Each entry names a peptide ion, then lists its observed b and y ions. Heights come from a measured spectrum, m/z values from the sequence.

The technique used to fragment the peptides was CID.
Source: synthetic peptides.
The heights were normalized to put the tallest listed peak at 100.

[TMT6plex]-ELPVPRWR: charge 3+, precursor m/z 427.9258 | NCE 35
175.119 9 y1
307.680 18 y4++
357.214 1 y5++
359.213 23 b1
361.198 8 y2
405.740 8 y6++
461.290 17 b6++
462.282 90 y7++
472.297 100 b2
517.299 3 y3
554.329 17 b7++
569.350 4 b3
614.352 18 y4
668.418 15 b4
810.473 2 y6

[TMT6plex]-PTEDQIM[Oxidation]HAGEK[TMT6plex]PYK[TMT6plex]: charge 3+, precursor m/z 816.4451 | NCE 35
376.276 22 y1
428.271 4 b2
497.328 66 y4++
539.339 3 y2
557.313 10 b3
561.850 16 y5++
590.361 33 y6++
599.292 12 b8++
625.879 62 y7++
634.811 16 b9++
636.392 100 y3
663.321 6 b10++
672.340 84 b4
694.409 42 y8++
727.843 10 b11++
767.926 27 y9++
800.399 30 b5
824.468 1 y10++
888.498 40 y11++
906.472 60 b12++
913.483 38 b6
946.011 17 y12++
954.998 2 b13++
993.650 21 y4
1010.532 6 y13++
1036.530 16 b14++
1060.518 18 b7
1061.056 13 y14++
1122.692 6 y5
1179.714 40 y6
1197.577 10 b8
1250.751 13 y7
1268.614 7 b9
1325.636 2 b10
1387.810 5 y8
1454.678 10 b11

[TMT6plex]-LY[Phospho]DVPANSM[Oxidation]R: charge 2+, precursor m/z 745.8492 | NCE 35
322.154 5 y2
343.254 3 b1
409.186 2 y3
523.229 3 y4
586.284 3 b2
594.266 1 y5
691.319 27 y6
701.311 100 b3
790.388 52 y7
800.379 40 b4
897.432 2 b5
905.415 2 y8
968.469 7 b6
1082.512 6 b7
1148.444 2 y9
1316.579 2 b9

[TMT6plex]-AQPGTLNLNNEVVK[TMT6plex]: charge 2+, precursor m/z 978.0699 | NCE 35
301.207 11 b1
376.276 29 y1
429.266 55 b2
475.344 21 y2
574.413 19 y3
583.340 4 b4
684.388 12 b5
703.455 7 y4
763.941 24 y12++
797.472 15 b6
817.498 13 y5
827.970 3 y13++
911.515 12 b7
931.541 20 y6
1024.599 12 b8
1044.625 13 y7
1138.642 9 b9
1158.668 23 y8
1252.685 6 b10
1271.752 15 y9
1372.800 6 y10
1381.727 19 b11
1429.821 6 y11
1480.796 21 b12
1526.874 100 y12
1579.864 28 b13
1654.932 7 y13

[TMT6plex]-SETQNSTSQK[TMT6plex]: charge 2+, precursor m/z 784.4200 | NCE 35
317.202 21 b1
376.276 76 y1
446.245 100 b2
447.248 9 y6++
504.334 41 y2
511.277 5 y7++
547.292 14 b3
561.801 10 y8++
591.366 93 y3
626.323 12 y9++
675.351 98 b4
692.414 84 y4
779.446 12 y5
789.394 22 b5
876.426 55 b6
893.489 66 y6
977.474 36 b7
1021.548 41 y7
1064.506 45 b8
1122.595 95 y8
1192.564 45 b9
1251.638 53 y9

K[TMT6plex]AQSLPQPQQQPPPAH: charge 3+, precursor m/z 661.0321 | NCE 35
227.114 1 y2
322.700 1 b4++
324.167 1 y3
379.242 5 b5++
421.219 5 y4
427.768 2 b6++
429.302 2 b2
491.798 10 b7++
500.254 26 y9++
518.272 41 y5
540.324 4 b8++
557.361 3 b3
564.283 2 y10++
604.353 11 b9++
612.810 100 y11++
644.393 15 b4
646.331 10 y6
668.383 2 b10++
669.352 2 y12++
712.868 1 y13++
732.412 79 b11++
757.477 48 b5
774.389 2 y7
780.938 10 b12++
829.465 2 b13++
913.510 5 b15++
982.588 15 b7
999.501 20 y9
1127.559 1 y10
1224.612 14 y11

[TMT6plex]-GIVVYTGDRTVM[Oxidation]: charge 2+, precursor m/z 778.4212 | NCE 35
287.192 17 b1
400.276 43 b2
499.344 48 b3
522.270 35 y4
595.840 39 b9++
598.413 52 b4
637.297 17 y5
646.364 48 b10++
694.319 22 y6
695.898 100 b11++
761.476 35 b5
795.367 9 y7
862.524 17 b6
919.545 4 b7
958.430 35 y8
1034.572 78 b8
1057.498 26 y9
1156.567 30 y10
1291.721 4 b10
1390.789 9 b11

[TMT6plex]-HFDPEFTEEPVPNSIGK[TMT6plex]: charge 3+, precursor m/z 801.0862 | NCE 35
367.229 3 b1
376.276 4 y1
422.758 66 y6++
428.214 1 b5++
433.297 34 y2
501.748 3 b6++
514.298 1 b2
520.819 34 y8++
546.381 11 y3
552.272 3 b7++
585.340 5 y9++
616.793 12 b8++
629.324 12 b3
633.413 13 y4
649.861 1 y10++
681.314 56 b9++
700.385 2 y11++
729.841 30 b10++
747.456 5 y5
773.919 2 y12++
779.375 53 b11++
827.901 5 b12++
844.509 100 y6
855.420 5 b5
884.923 8 b13++
886.967 5 y14++
928.439 12 b14++
943.577 3 y7
944.481 2 y15++
984.981 15 b15++
1002.488 10 b6
1013.491 4 b16++
1040.630 36 y8
1103.536 4 b7
1169.673 3 y9
1232.578 7 b8
1361.621 25 b9
1557.742 21 b11